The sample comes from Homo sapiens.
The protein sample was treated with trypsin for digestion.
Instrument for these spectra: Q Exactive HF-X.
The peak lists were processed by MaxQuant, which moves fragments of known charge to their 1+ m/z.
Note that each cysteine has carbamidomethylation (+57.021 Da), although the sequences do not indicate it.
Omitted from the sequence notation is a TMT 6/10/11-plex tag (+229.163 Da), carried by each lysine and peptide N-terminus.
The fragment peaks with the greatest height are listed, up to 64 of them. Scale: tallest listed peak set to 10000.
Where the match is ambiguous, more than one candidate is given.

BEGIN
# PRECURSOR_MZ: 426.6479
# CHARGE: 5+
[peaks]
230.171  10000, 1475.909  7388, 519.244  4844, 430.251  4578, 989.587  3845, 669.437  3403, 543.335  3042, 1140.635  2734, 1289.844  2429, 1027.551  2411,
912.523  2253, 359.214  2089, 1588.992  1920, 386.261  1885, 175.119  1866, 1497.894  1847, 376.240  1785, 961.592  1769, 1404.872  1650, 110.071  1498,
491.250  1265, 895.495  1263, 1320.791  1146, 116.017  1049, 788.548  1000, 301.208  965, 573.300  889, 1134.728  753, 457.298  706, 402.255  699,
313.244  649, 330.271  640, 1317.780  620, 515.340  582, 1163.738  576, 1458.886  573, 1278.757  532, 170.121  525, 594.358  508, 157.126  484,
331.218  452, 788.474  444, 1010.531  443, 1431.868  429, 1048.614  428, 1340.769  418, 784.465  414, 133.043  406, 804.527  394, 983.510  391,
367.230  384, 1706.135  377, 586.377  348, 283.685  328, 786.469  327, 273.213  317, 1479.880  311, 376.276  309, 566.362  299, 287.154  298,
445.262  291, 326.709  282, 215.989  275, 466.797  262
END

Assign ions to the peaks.
  175.12 y1
  669.44 y3
  784.47 y4
  912.52 y5
  1027.55 y6
  1140.64 y7
  1497.89 y8
  359.21 b1
  519.24 b2
  989.59 b4
  326.71 y3-NH3²⁺
  895.50 y5-NH3
  1010.53 y6-NH3
  1479.88 y8-H2O
  331.22 a1
  491.25 a2
  961.59 a4
  586.38 KLD internal
  110.07 immonium H
  133.04 immonium C(cam)
  230.17 cleaved tag

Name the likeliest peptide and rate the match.
ECLKLDQDHKR
Certainty: confident, 99%

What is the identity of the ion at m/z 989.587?
Identity of m/z 989.587: b4 - the first 4 residues (ECLK), charge 1+.

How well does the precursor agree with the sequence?
Theoretical m/z 426.6479; mass error 0.0 ppm.